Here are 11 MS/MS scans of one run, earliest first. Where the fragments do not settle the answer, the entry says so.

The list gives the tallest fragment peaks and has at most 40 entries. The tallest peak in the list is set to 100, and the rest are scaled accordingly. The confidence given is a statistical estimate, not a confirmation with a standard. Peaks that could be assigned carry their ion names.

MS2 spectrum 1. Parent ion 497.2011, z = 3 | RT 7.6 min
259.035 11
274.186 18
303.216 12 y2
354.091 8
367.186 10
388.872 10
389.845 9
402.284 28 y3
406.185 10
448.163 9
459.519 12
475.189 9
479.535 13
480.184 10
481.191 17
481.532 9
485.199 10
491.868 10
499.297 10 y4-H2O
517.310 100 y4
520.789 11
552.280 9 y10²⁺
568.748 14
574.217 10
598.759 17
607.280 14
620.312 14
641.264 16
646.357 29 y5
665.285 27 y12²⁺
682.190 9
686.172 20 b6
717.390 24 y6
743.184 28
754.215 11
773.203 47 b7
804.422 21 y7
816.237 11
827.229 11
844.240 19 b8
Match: C[Carbamidomethyl]DSSPDSAEDVRK, carrying an aluminium ion in place of three protons (+23.958 Da) at an undetermined site (0.90)
Neutral mass: 1488.581 Da

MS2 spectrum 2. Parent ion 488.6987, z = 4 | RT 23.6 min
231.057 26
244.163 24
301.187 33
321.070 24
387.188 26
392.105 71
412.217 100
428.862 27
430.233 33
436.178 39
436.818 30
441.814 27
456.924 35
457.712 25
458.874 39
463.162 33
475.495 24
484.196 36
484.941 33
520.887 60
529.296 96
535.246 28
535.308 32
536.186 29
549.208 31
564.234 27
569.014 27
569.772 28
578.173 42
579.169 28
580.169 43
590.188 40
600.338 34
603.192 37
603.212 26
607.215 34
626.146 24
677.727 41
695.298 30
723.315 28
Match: not identified
Neutral mass: 1950.766 Da

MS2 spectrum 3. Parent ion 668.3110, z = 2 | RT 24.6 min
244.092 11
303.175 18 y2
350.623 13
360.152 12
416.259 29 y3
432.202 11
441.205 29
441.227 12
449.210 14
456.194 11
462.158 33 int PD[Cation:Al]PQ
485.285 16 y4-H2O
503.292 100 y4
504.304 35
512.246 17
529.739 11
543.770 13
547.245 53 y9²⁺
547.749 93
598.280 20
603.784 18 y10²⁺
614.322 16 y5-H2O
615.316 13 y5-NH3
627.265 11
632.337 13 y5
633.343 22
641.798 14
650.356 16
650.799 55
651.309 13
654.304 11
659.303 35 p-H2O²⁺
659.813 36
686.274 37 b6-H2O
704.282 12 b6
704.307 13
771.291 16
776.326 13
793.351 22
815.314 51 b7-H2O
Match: ELPDPQESIQR with an aluminium ion in place of three protons (+23.958 Da); the site is not settled (0.90)
Source protein: Serotransferrin (TF, Q29443); Neutral mass: 1334.607 Da

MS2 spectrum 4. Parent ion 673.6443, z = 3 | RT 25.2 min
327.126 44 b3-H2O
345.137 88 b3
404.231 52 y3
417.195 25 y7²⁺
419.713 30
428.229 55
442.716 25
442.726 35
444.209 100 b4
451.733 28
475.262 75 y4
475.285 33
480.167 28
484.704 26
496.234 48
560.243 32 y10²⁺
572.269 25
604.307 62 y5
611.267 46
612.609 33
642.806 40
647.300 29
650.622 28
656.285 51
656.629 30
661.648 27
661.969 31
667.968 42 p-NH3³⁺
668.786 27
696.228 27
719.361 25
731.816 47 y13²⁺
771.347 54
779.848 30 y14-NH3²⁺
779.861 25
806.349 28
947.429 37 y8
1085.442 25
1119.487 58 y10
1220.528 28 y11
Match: DQTVIQNTDGNNN[Deamidated]EAWAK (0.60) / DQTVIQNTDGNN[Deamidated]NEAWAK (0.25) / DQTVIQNTDGN[Deamidated]NNEAWAK (0.15)
Localization is not certain.
Source protein: Serotransferrin (TF, Q29443); Neutral mass: 2017.911 Da

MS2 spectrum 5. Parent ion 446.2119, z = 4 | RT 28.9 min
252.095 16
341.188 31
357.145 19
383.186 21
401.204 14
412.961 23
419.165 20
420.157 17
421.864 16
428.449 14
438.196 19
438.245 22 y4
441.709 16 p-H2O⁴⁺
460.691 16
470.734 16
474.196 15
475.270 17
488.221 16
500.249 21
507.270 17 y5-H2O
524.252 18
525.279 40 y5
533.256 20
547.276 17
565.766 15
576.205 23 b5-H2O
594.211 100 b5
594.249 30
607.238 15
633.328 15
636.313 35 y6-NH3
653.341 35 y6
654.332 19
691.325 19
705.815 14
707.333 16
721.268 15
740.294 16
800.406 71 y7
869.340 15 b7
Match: DKPDNFQLFQSPHGK plus an aluminium ion in place of three protons (+23.958 Da), site not determined (0.90)
Source protein: Serotransferrin (TF, Q29443); Neutral mass: 1780.818 Da

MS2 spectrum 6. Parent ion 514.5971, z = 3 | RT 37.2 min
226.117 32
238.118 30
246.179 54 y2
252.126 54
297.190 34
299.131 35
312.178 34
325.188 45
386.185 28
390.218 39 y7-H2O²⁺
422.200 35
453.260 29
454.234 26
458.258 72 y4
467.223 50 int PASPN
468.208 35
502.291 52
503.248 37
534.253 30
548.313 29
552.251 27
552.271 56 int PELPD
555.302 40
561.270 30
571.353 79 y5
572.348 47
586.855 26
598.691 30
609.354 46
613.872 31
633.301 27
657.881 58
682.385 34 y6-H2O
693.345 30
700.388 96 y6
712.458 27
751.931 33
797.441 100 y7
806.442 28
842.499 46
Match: FMPASPNPELPDVK (0.90)
Precursor mass error: +6.4 ppm; Source protein: Vitamin D-binding protein (GC, Q3MHN5); Neutral mass: 1540.769 Da

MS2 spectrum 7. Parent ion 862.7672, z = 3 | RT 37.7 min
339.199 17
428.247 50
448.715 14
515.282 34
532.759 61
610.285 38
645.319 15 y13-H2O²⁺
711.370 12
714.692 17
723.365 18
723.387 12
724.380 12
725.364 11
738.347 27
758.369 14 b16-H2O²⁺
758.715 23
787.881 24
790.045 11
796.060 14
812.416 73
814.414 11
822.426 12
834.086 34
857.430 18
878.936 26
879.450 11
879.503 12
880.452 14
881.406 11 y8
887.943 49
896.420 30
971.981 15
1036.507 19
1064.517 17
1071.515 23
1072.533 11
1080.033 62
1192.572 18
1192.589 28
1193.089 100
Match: ETVSTGLTGAM[Oxidation]NVAKGAVQTGMDTTK picked at isotope +2 (0.40) / NSSQFDGDFISKLPKSNQYPSPK picked at isotope +2 (0.10)
More than one sequence is compatible with the scan.
Neutral mass: 2585.280 Da (M+2 peak)

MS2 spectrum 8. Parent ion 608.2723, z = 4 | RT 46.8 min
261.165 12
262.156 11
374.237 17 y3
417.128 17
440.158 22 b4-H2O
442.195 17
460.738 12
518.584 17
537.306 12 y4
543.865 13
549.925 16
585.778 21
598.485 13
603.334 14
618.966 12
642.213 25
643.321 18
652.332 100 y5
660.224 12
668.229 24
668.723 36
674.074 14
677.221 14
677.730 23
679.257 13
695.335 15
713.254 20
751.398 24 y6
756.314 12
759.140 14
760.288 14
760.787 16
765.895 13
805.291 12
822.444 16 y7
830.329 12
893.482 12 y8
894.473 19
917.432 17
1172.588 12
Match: EPAC[Carbamidomethyl]DDPDTEQAALAAVDYINK, carrying an aluminium ion in place of three protons (+23.958 Da) at an undetermined site (0.40)
Neutral mass: 2429.060 Da

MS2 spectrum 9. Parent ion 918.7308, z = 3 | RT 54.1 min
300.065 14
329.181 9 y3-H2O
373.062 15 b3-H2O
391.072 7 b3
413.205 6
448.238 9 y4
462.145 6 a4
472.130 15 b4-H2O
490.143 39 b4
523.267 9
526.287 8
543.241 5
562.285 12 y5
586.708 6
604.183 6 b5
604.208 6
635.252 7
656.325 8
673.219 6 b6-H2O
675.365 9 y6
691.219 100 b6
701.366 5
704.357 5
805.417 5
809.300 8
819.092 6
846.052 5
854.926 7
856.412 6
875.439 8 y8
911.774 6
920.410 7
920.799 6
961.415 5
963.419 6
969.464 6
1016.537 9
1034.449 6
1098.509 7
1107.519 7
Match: C[Pyro-carbamidomethyl]C[Carbamidomethyl]SVNSPPLYC[Carbamidomethyl]NSEIDAEINTLQS (0.40)
Neutral mass: 2753.171 Da

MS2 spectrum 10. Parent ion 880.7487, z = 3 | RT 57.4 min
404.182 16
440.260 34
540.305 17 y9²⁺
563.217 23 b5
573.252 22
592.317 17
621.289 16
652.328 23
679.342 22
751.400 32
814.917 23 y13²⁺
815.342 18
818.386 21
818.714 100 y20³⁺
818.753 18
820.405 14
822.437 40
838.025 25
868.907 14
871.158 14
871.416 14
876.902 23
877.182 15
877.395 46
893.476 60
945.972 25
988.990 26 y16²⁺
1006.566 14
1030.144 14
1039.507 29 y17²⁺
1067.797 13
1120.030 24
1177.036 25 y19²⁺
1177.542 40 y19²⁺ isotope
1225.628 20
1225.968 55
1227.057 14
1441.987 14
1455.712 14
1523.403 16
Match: SVTDC[Carbamidomethyl]TSNFC[Carbamidomethyl]LFQ[Deamidated]SNSKDLLFR (0.35) / SVTDC[Carbamidomethyl]TSNFC[Carbamidomethyl]LFQSN[Deamidated]SKDLLFR (0.20) / SVTDC[Carbamidomethyl]TSN[Deamidated]FC[Carbamidomethyl]LFQSNSKDLLFR (0.05)
Localization is not certain.
Neutral mass: 2639.224 Da

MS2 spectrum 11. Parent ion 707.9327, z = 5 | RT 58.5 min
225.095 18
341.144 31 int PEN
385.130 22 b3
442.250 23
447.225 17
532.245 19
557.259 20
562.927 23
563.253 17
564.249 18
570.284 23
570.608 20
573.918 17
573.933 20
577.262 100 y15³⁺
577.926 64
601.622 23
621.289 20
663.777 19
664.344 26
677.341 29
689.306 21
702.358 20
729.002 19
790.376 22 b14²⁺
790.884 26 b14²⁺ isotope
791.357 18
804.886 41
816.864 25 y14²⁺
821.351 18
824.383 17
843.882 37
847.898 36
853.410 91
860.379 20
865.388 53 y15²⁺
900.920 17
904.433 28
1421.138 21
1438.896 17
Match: SHC[Carbamidomethyl]IAEVEKDAIPENLPPLTADFAEDKDVC[Carbamidomethyl]K plus an aluminium ion in place of three protons (+23.958 Da), site not determined (0.40)
Neutral mass: 3534.627 Da

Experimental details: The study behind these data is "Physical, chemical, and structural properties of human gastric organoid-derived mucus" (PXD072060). The study covers Homo sapiens and Sus scrofa domesticus. The sample: material: bioengineered gastric mucus (organoid air-liquid interface monolayer); strain: gastric organoid. Proteolysis: trypsin. The experiment used Bruker Daltonics timsTOF series as its mass spectrometer.